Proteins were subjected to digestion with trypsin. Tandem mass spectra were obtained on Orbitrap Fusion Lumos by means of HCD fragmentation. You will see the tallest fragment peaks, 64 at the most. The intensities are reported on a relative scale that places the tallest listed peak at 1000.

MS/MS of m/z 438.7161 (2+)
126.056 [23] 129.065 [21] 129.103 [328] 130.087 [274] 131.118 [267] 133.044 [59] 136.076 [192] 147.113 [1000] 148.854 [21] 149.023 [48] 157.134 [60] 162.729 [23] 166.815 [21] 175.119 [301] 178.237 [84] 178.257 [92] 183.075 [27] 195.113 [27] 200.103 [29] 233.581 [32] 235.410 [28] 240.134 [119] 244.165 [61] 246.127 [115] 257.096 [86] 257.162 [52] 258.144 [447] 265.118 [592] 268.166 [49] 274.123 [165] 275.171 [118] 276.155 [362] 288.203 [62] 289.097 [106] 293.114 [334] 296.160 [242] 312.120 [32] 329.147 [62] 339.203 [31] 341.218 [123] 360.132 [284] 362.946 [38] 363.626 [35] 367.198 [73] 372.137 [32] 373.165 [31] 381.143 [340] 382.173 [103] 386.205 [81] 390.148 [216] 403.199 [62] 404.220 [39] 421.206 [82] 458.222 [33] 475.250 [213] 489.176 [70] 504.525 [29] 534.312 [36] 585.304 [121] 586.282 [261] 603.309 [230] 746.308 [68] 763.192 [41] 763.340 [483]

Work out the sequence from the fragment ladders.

At charge 2+, a precursor m/z of 438.7161 gives a neutral mass of 875.418 Da.

Reading the y ions from the C-terminus, with water plus a proton (19.018) as the start:
y1 147.113: +128.095 = K
y2 275.171: +128.058 = Q
y4 475.250: +200.079 = possibly A + E (order not shown)
y5 603.309: +128.059 = Q
y6 763.340: +160.031 = C(+57.02)
What is left from the last y ion to MH+: 113.08 = L/I

Reading, N- to C-terminus: LC(cam)Q<gap 200.079>QK (unresolved stretches are given as masses). I and L are not distinguished.

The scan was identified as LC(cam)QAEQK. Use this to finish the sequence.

200.079: AE, 200.080 by calculation
Calculated mass 875.417 Da; observed 875.418 Da.

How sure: 99%
Labelled peaks:
129.10 y1-H2O
130.09 y1-NH3
133.04 immonium C(cam)
147.11 y1
200.10 int. QA
246.13 a2
257.16 y2-H2O
258.14 y2-NH3
274.12 b2
275.17 y2
289.10 int. C(cam)Q
329.15 int. QAE
360.13 int. C(cam)QA
373.17 y6-H2O++
382.17 y6++
386.21 y3-H2O
458.22 y4-NH3
475.25 y4
489.18 int. C(cam)QAE
585.30 y5-H2O
586.28 y5-NH3
603.31 y5
746.31 y6-NH3
763.34 y6